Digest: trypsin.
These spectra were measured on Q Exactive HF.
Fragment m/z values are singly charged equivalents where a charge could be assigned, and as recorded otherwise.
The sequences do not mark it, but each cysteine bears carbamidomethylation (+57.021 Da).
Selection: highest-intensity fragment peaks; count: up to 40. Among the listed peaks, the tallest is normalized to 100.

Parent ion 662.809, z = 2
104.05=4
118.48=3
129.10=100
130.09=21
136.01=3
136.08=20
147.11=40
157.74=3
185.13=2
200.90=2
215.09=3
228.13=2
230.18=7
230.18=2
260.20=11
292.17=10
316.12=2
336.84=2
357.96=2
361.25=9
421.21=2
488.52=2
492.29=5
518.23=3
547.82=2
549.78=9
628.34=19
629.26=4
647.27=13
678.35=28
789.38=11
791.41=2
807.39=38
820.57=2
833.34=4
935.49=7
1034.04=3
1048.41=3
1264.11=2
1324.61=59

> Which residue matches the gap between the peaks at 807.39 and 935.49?
Here the gap is 128.10, a match for lysine (K) with its residue mass of 128.09.

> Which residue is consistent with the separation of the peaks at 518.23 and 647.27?
The step is 129.04; glutamate (E) has residue mass 129.04 and matches it.

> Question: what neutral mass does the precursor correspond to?
1323.603 Da, calculated as (m/z − 1.00728) × 2.

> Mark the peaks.
- 147.11: y1
- 260.20: y2
- 361.25: y3
- 492.29: y4
- 678.35: y6
- 807.39: y7
- 935.49: y8
- 549.78: y9²⁺
- 518.23: b4
- 647.27: b5
- 833.34: b7
- 129.10: y1-H2O
- 130.09: y1-NH3
- 789.38: y7-H2O
- 629.26: b5-H2O
- 1324.61: prec
- 292.17: internal YK
- 316.12: internal EGE
- 421.21: internal YKE
- 104.05: Imm-M
- 136.08: Imm-Y

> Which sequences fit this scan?
[-17.0265]-QDYKEGEMTLK
Confidence in the match: confident, 99%

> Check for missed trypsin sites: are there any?
Total missed: 1 (after K4).

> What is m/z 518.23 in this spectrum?
The ion observed at m/z 518.23 is b4. It represents the first 4 residues (QDYK), charge 1+.

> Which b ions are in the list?
b4, b5 and b7.